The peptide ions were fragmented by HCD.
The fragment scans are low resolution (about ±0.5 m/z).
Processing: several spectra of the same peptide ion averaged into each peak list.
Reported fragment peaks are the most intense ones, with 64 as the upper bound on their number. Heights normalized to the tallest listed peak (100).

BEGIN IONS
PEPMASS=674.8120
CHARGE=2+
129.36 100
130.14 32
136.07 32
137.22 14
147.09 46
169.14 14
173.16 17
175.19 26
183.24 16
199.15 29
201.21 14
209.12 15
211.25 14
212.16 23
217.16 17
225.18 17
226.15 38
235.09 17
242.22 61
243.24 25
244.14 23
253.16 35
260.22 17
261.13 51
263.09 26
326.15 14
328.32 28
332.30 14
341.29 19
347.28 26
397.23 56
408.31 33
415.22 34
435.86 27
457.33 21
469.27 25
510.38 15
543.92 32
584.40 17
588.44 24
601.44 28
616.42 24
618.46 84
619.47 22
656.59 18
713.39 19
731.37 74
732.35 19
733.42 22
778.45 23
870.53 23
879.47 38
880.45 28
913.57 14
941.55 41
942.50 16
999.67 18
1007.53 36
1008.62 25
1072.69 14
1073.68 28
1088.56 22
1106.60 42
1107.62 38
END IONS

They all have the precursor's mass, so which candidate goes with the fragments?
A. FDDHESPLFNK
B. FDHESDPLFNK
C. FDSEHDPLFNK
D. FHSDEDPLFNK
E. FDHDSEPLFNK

C.

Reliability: very high
Peak assignments: 147.09 y1, 261.13 y2, 408.31 y3, 618.46 y5, 733.42 y6, 870.53 y7, 435.86 y7++, 999.67 y8, 543.92 y9++, 263.09 b2, 616.42 b5, 731.37 b6, 941.55 b8, 1088.56 b9, 332.30 b3-H2O, 713.39 b6-H2O, 601.44 y5-NH3 or y10++, 619.47 y5 isotope, 732.35 b6 isotope, 942.50 b8 isotope